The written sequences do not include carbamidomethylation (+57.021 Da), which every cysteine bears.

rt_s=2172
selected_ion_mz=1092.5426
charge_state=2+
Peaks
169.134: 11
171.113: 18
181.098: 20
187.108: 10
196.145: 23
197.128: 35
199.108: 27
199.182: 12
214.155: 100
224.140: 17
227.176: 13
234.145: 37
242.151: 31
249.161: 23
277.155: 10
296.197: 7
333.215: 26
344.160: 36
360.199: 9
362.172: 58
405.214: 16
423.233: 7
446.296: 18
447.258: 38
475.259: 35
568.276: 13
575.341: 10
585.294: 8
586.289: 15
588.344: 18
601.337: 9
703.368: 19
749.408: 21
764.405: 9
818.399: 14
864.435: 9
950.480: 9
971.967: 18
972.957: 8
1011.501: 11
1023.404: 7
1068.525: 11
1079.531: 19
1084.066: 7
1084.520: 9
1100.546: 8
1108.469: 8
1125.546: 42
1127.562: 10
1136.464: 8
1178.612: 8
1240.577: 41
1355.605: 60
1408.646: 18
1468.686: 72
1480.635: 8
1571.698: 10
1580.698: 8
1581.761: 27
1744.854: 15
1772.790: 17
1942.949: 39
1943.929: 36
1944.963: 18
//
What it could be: {"QIPTYILDN[+0.9840]GGFDSSEIVSK": 0.99}
Modifications: deamidation on N9; Calculated monoisotopic mass: 2183.0634 Da; Precursor error: +3.3 ppm; Share of listed intensity explained: 69%; Bond coverage: 15 of 19; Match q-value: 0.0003; Order not fixed by the main ion series: Q1-I2, P3-T4, S19-K20
Assigned peaks: internal PT-CO at 171.11, internal PT-H2O at 181.10, internal VS at 187.11, internal PT at 199.11, internal IL-CO at 199.18, a2 at 214.16, b2-H2O at 224.14, internal IL at 227.18, y2 at 234.15, b2 at 242.15, internal YI-CO at 249.16, internal YI at 277.16, y3 at 333.22, internal PTY-H2O at 344.16, internal PTY at 362.17, y4 at 446.30, internal IPTY at 475.26, y5 at 575.34, b5-NH3 at 586.29, internal PTYIL at 588.34, internal PTYILD at 703.37, y7 at 749.41, y8 at 864.44, y18++ at 971.97, y9 at 1011.50, y10 at 1068.53, y11 at 1125.55, y12 at 1240.58, y13 at 1355.61, y14 at 1468.69, y15 at 1581.76, y16 at 1744.85, y18 at 1942.95

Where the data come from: Proteolysis was carried out with trypsin. Spectra were acquired by HCD fragmentation.